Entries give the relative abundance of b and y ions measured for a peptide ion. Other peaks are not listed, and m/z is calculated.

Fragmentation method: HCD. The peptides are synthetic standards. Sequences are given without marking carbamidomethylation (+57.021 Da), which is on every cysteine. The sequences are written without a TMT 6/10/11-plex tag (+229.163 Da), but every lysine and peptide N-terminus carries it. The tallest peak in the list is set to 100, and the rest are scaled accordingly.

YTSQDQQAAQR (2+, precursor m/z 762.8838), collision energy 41
#1 mz 175.1190 intensity 60 (y1)
#2 mz 303.1775 intensity 8 (y2)
#3 mz 374.2146 intensity 6 (y3)
#4 mz 393.2336 intensity 40 (b1)
#5 mz 494.2812 intensity 28 (b2)
#6 mz 581.3132 intensity 28 (b3)
#7 mz 701.3689 intensity 100 (y6)
#8 mz 709.3718 intensity 21 (b4)
#9 mz 824.3987 intensity 60 (b5)
#10 mz 952.4573 intensity 29 (b6)
#11 mz 1031.4865 intensity 20 (y9)
#12 mz 1080.5159 intensity 7 (b7)
#13 mz 1132.5342 intensity 30 (y10)
#14 mz 1151.5530 intensity 7 (b8)
#15 mz 1350.6487 intensity 9 (b10)

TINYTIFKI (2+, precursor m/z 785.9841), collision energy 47
#1 mz 331.2179 intensity 100 (b1)
#2 mz 444.3019 intensity 39 (b2)
#3 mz 489.3598 intensity 20 (y2)
#4 mz 558.3448 intensity 67 (b3)
#5 mz 636.4282 intensity 30 (y3)
#6 mz 721.4082 intensity 32 (b4)
#7 mz 749.5123 intensity 6 (y4)
#8 mz 822.4559 intensity 31 (b5)
#9 mz 850.5599 intensity 4 (y5)
#10 mz 935.5400 intensity 7 (b6)
#11 mz 1082.6084 intensity 3 (b7)
#12 mz 1127.6663 intensity 3 (y7)

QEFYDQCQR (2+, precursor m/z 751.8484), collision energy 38
#1 mz 175.1190 intensity 32 (y1)
#2 mz 303.1775 intensity 9 (y2)
#3 mz 358.2288 intensity 33 (b1)
#4 mz 463.2082 intensity 7 (y3)
#5 mz 487.2714 intensity 40 (b2)
#6 mz 591.2668 intensity 100 (y4)
#7 mz 634.3398 intensity 36 (b3)
#8 mz 706.2937 intensity 8 (y5)
#9 mz 797.4031 intensity 20 (b4)
#10 mz 869.3571 intensity 8 (y6)
#11 mz 912.4301 intensity 56 (b5)
#12 mz 1016.4254 intensity 16 (y7)
#13 mz 1040.4886 intensity 12 (b6)
#14 mz 1145.4680 intensity 12 (y8)
#15 mz 1200.5193 intensity 3 (b7)
#16 mz 1328.5779 intensity 6 (b8)

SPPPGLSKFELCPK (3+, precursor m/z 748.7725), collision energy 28
#1 mz 317.2022 intensity 100 (b1)
#2 mz 376.2757 intensity 6 (y1)
#3 mz 414.2550 intensity 3 (b2)
#4 mz 473.3285 intensity 36 (y2)
#5 mz 611.8817 intensity 11 (b8(2+))
#6 mz 633.3591 intensity 12 (y3)
#7 mz 685.4158 intensity 9 (b9(2+))
#8 mz 690.4097 intensity 5 (y7(2+))
#9 mz 733.9257 intensity 8 (y8(2+))
#10 mz 746.4432 intensity 12 (y4)
#11 mz 749.9371 intensity 56 (b10(2+))
#12 mz 778.4661 intensity 3 (b6)
#13 mz 790.4677 intensity 2 (y9(2+))
#14 mz 806.4792 intensity 14 (b11(2+))
#15 mz 818.9785 intensity 3 (y10(2+))
#16 mz 867.5049 intensity 12 (y11(2+))
#17 mz 875.4858 intensity 5 (y5)
#18 mz 886.4945 intensity 20 (b12(2+))
#19 mz 916.0312 intensity 18 (y12(2+))
#20 mz 964.5576 intensity 70 (y13(2+))
#21 mz 1022.5542 intensity 5 (y6)

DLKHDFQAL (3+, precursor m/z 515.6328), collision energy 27
#1 mz 132.1019 intensity 20 (y1)
#2 mz 203.1390 intensity 30 (y2)
#3 mz 331.1976 intensity 7 (y3)
#4 mz 345.1971 intensity 10 (b1)
#5 mz 408.2732 intensity 10 (b3(2+))
#6 mz 476.8026 intensity 33 (b4(2+))
#7 mz 478.2660 intensity 10 (y4)
#8 mz 534.3161 intensity 83 (b5(2+))
#9 mz 607.8503 intensity 100 (b6(2+))
#10 mz 671.8796 intensity 93 (b7(2+))
#11 mz 707.3982 intensity 47 (b8(2+))

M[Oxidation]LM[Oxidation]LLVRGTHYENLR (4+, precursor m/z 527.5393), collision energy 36
#1 mz 175.1190 intensity 36 (y1)
#2 mz 288.2030 intensity 11 (y2)
#3 mz 347.6796 intensity 19 (y5(2+))
#4 mz 377.2056 intensity 22 (b1)
#5 mz 402.2459 intensity 54 (y3)
#6 mz 416.2090 intensity 8 (y6(2+))
#7 mz 453.2494 intensity 4 (y11(3+))
#8 mz 471.9351 intensity 7 (b10(3+))
#9 mz 490.2897 intensity 30 (b2)
#10 mz 490.9440 intensity 4 (y12(3+))
#11 mz 531.2885 intensity 99 (y4)
#12 mz 559.8350 intensity 2 (b7(2+))
#13 mz 588.3457 intensity 2 (b8(2+))
#14 mz 622.8284 intensity 34 (y10(2+))
#15 mz 637.3251 intensity 9 (b3)
#16 mz 638.8696 intensity 19 (b9(2+))
#17 mz 679.3704 intensity 53 (y11(2+))
#18 mz 694.3519 intensity 100 (y5)
#19 mz 707.3990 intensity 19 (b10(2+))
#20 mz 735.9124 intensity 42 (y12(2+))
#21 mz 750.4091 intensity 6 (b4)
#22 mz 809.4301 intensity 3 (y13(2+))
#23 mz 831.4108 intensity 3 (y6)
#24 mz 865.9722 intensity 4 (y14(2+))
#25 mz 989.4799 intensity 6 (y8)